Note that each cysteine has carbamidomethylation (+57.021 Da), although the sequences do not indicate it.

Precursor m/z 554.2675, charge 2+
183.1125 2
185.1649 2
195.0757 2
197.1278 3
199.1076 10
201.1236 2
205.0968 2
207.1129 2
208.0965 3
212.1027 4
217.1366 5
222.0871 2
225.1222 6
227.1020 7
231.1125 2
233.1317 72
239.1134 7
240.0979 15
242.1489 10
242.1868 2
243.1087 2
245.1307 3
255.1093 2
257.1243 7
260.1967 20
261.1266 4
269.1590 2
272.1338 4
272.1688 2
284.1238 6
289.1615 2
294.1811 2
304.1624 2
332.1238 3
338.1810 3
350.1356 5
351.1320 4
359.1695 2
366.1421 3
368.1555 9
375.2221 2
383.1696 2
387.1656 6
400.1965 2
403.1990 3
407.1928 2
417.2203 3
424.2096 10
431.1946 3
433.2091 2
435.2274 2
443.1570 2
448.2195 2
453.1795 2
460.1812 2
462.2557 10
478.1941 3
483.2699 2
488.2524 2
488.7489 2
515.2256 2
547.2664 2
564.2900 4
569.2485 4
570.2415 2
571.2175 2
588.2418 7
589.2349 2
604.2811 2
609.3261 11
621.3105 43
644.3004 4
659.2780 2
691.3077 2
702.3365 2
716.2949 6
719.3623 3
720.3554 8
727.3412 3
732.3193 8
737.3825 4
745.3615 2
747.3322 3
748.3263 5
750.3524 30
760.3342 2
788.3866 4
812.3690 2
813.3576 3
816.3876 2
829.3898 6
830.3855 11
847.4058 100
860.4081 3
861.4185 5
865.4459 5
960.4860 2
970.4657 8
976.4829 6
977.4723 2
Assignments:
197.1278 → b(2)-CH4SO
199.1076 → internal-PE-CO
205.0968 → internal-GF
227.1020 → internal-PE
233.1317 → a(2)
243.1087 → internal-QN
261.1266 → b(2)
272.1338 → y(2)-NH3
284.1238 → internal-PEG
289.1615 → y(2)
294.1811 → b(3)-CH4SO
400.1965 → y(3)-NH3
417.2203 → y(3)
424.2096 → y(7)²⁺
431.1946 → internal-PEGF
547.2664 → y(4)-NH3
564.2900 → y(4)
604.2811 → y(5)-NH3
621.3105 → y(5)
691.3077 → b(6)
750.3524 → y(6)
829.3898 → y(7)-H2O
830.3855 → y(7)-NH3
847.4058 → y(7)
960.4860 → y(8)
Sequence: M[+15.9949]LPEGFQNR (prob. 0.99)
Formula: C47H74N14O15S; Calculated mass: 1106.5179 Da; Intensity explained: 53%; Bonds covered: 7 of 8; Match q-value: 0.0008; From protein: Inactive rhomboid protein 2 (RHBDF2, Q6PJF5); Taxon: Homo sapiens; Observed mass: 1106.520 Da; Termini: one end was not made by the enzyme; Residues the ladder does not order: N8-R9

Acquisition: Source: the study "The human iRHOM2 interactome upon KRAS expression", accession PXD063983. Species of origin: Homo sapiens. Experimental condition: material: cells (anti-HA immunoprecipitate); genotype: HA-iRhom2 wild type; treatment: KRAS G12V expression; medium: DMEM high glucose with 10% FBS; extract: anti-HA pull-down, on-bead tryptic digest. Digestion of the proteins employed trypsin. Run on Q Exactive, fragmented with HCD.